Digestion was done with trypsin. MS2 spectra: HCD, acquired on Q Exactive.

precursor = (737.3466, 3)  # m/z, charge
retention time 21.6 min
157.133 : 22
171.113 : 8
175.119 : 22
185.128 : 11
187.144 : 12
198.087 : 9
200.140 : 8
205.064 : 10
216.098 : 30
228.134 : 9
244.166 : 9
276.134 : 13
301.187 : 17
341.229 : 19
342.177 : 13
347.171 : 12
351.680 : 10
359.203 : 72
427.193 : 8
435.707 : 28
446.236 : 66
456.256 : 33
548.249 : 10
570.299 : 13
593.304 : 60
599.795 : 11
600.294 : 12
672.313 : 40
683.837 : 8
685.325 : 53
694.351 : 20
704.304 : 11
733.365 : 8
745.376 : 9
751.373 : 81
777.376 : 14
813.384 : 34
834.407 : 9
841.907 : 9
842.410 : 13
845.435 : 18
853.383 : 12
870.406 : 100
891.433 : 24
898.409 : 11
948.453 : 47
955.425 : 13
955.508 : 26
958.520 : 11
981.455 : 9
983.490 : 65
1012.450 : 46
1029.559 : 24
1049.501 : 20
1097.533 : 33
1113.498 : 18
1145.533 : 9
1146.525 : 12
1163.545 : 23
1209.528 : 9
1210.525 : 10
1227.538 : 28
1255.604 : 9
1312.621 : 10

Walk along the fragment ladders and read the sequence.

A neutral mass of 2209.018 Da follows from the precursor at m/z 737.3466 with charge 3+.

y series (read from the C-terminus; start 19.018, water plus a proton):
y1 175.119: +156.101 = R
y3 359.203: +184.084 = possibly P + S
y4 446.236: +87.033 = S
y5 593.304: +147.068 = F
y6 694.351: +101.047 = T
y7 751.373: +57.022 = G
y8 898.409: +147.036 = M(+15.99)
y9 955.425: +57.016 = G
y10 1012.450: +57.025 = G
y11 1113.498: +101.048 = T
y12 1227.538: +114.040 = N
Delta mass, final y ion to intact peptide (MH+): 982.49 = an unread stretch

b ladder from the N-terminus, baseline proton = 1.007:
b(n) 341.229: +340.222 = an unread stretch
b(n) 456.256: +115.027 = D
b(n) 570.299: +114.043 = N
b(n) 685.325: +115.026 = D
b(n) 813.384: +128.059 = Q
b(n) 870.406: +57.022 = G
b(n) 983.490: +113.084 = L/I
b(n) 1097.533: +114.043 = N
b(n) 1255.604: +158.071 = possibly A + S, or G + T
b(n) 1312.621: +57.017 = G

The steps fix [gap 340.222]DNDQGLNTGGM(ox)GTFS[gap 184.084]R, where a mass stands for residues that they leave open. Leu and Ile weigh the same, so both are written L.

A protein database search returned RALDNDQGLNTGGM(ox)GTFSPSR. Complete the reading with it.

340.222 Da is RAL, whose residues add up to 340.222.
184.084 Da is PS, whose residues add up to 184.085.
Peptide mass: 2209.018 Da (calculated).

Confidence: almost certain
Interpreted peaks: 157.133 = AL-CO internal; 171.113 = GL internal; 175.119 = y1; 185.128 = AL internal; 198.087 = NT-H2O internal; 200.140 = LN-CO internal; 205.064 = GM(ox) internal; 216.098 = NT internal; 228.134 = LN internal; 341.229 = b3; 342.177 = y3-NH3; 359.203 = y3; 427.193 = b8-NH3^2; 435.707 = b8^2; 446.236 = y4; 456.256 = b4; 548.249 = y11-H2O^2; 570.299 = b5; 593.304 = y5; 599.795 = b11^2; 600.294 = b11^2 M+1; 685.325 = b6; 694.351 = y6; 733.365 = y7-H2O; 751.373 = y7; 813.384 = b7; 834.407 = y8-CH4SO; 842.410 = a8; 853.383 = b8-NH3; 870.406 = b8; 891.433 = y9-CH4SO; 898.409 = y8; 948.453 = y10-CH4SO; 955.425 = y9; 983.490 = b9; 1012.450 = y10; 1049.501 = y11-CH4SO; 1097.533 = b10; 1113.498 = y11; 1163.545 = y12-CH4SO; 1209.528 = y12-H2O; 1210.525 = y12-NH3; 1227.538 = y12; 1255.604 = b12; 1312.621 = b13